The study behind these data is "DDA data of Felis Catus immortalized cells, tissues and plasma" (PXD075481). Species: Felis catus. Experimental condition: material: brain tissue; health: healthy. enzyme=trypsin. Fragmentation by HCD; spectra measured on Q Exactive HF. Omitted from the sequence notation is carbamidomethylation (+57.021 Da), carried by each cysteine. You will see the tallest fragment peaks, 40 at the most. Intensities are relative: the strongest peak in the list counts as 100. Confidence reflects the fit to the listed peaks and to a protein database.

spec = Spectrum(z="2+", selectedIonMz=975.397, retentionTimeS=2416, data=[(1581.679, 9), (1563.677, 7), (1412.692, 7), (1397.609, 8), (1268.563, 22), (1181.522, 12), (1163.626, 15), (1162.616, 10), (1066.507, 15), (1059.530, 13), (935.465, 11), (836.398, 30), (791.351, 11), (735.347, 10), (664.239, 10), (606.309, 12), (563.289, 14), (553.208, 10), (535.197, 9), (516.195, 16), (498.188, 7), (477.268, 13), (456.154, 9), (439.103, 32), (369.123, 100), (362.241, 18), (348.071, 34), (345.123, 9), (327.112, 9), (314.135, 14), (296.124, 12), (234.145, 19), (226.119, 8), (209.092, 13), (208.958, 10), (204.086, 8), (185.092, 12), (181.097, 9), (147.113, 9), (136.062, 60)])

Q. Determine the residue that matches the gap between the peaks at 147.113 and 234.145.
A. The gap is 87.032, which matches serine (S), residue mass 87.032.

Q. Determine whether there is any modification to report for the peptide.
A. Yep: cyclisation to pyroglutamate on the N-terminus.

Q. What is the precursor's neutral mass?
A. Using (m/z − 1.00728) × 2, the mass is 1948.779 Da.

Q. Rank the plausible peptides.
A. [Gln->pyro-Glu]-QPCPSESDMVTEEDKSK (0.90)

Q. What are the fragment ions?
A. 147.113 y1, 181.097 a2, 185.092 int PS, 209.092 b2, 234.145 y2, 296.124 int PSE-H2O, 314.135 int PSE, 327.112 int CPS-H2O, 345.123 int CPS, 362.241 y3, 369.123 b3, 477.268 y4, 516.195 int PSESD, 535.197 b5-H2O, 553.208 b5, 606.309 y5, 664.239 b6-H2O, 735.347 y6, 791.351 y14++, 836.398 y7, 935.465 y8, 1066.507 y9, 1181.522 y10, 1268.563 y11, 1397.609 y12, 1563.677 y14-H2O, 1581.679 y14

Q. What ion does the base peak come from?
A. The peak at m/z 369.123 is b3: the first 3 residues (QPC), charge 1+.

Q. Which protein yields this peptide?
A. PC4 and SFRS1-interacting protein (PSIP1, Q66T72), residues 202 to 218.

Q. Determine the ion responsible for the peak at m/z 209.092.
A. The peak at m/z 209.092 is the ion b2, which here means the first 2 residues (QP), charge 1+.

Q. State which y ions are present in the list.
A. y1, y2, y3, y4, y5, y6, y7, y8, y9, y10, y11, y12 and y14.